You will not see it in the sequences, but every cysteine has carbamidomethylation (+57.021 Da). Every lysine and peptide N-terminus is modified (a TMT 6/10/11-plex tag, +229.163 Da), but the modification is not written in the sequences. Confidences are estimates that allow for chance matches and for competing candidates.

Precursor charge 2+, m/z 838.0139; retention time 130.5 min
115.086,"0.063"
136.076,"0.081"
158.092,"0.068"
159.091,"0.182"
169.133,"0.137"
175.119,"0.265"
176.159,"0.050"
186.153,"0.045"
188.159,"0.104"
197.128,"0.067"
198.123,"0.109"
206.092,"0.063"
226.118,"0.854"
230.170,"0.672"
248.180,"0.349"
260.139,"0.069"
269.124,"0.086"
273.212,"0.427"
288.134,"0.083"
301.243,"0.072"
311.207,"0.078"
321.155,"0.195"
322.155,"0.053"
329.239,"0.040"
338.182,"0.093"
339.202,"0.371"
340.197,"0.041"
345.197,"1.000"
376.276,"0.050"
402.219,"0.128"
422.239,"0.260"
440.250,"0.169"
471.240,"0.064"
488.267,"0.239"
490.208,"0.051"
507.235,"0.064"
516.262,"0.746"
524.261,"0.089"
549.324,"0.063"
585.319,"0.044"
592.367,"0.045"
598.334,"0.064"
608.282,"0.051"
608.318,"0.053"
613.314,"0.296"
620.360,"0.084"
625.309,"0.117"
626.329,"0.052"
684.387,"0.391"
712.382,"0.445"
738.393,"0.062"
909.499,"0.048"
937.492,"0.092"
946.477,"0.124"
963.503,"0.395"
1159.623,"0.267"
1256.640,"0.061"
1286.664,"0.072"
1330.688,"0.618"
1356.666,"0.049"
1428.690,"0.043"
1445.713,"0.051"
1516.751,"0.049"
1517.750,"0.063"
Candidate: VYGAPLLQVEK
Confidence: 60%
Not ruled out: none close
Annotation:
mz,ion
376.276,y1
592.367,y9^2
329.239,b1
549.324,b3
620.360,b4
301.243,a1
136.076,imm(Y)
230.170,tag ion

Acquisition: Sampled organism(s): Sus scrofa domesticus. Conditions of this sample: material: lung tissue; tmt mix: control and hydrogen sulfide inhalation lung samples; fraction: fraction 4. Digestion enzyme: trypsin. Recorded with HCD fragmentation (instrument: Orbitrap Fusion Lumos).